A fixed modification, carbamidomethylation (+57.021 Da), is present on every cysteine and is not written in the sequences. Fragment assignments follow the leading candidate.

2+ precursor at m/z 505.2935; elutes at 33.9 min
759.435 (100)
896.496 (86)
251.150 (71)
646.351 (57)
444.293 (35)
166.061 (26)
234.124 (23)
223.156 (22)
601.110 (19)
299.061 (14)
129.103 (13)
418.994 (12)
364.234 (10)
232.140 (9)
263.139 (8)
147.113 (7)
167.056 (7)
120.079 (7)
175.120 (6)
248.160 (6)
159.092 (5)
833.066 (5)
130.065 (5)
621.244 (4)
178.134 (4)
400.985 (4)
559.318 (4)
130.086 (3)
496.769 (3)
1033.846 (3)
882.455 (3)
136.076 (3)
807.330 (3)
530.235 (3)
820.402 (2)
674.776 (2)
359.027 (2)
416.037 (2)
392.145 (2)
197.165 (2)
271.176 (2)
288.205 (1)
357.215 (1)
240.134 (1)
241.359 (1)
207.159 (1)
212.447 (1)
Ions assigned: {"y(1) +R": 175.120, "y(2) +L": 288.205, "y(4) +GV": 444.293, "y(5) +N[Deamidated]": 559.318, "y(6) +S": 646.351, "y(7) +I": 759.435, "y(8) +H": 896.496, "b(2) +IH": 251.150, "b(3) +I": 364.234, "y(2)-NH3": 271.176, "a(2)": 223.156}
Call: IHISN[Deamidated]GVLR
ID confidence: 0.99
Modified residues: deamidation on N5
Elemental formula: C44H76N14O13
Precursor mass error: +0.8 ppm
Intensity explained: 65%
Cleavages seen: 7 of 8
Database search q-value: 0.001
Protein match: Merozoite surface protein P38 (PFS38, Q8I423)
Measured neutral mass: 1008.572 Da

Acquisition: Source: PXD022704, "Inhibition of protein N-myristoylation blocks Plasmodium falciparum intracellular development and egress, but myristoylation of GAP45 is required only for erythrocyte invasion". Organism(s): Plasmodium falciparum 3D7. The sample: strain: 3D7; material: schizont-stage parasites (saponin-lysed infected erythrocytes); treatment: vehicle (DMSO); time: 11 hours labelling, 34 to 45 hours post-invasion; medium: RPMI 1640 with Albumax II; extract: YnMyr-labelled proteins, neutravidin enriched. Digestion enzyme: trypsin. Which instrument? Q Exactive.